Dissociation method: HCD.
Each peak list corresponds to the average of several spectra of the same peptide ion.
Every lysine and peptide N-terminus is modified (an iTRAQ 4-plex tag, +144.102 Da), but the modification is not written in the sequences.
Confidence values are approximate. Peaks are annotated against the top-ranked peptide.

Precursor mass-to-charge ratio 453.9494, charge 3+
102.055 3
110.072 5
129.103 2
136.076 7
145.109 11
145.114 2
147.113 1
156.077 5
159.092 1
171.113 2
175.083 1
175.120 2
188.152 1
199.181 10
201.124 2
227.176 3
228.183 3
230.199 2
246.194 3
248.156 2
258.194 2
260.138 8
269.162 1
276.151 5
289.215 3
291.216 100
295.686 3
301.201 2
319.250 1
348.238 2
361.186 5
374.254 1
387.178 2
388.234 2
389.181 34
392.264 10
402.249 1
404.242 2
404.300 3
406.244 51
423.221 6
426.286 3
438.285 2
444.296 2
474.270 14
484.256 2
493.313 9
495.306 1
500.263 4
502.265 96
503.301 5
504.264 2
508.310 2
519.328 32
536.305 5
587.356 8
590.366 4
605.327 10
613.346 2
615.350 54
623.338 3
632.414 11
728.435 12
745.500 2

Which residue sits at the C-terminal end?
Lysine, K.

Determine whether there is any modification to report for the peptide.
No, none.

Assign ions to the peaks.
291.216 is y1, 406.244 is y2, 519.328 is y3, 632.414 is y4, 745.500 is y5, 260.138 is b1, 389.181 is b2, 502.265 is b3, 615.350 is b4, 728.435 is b5, 388.234 is y2-H2O, 484.256 is b3-H2O, 361.186 is a2, 474.270 is a3, 587.356 is a4, 199.181 is internal-LI-CO, 227.176 is internal-LI, 102.055 is imm. E, 145.109 is cleaved tag

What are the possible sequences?
DELILLIDK
How sure: firm
Lower-ranked matches: none

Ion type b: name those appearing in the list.
b1, b2, b3, b4 and b5.

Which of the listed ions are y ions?
y1, y2, y3, y4 and y5.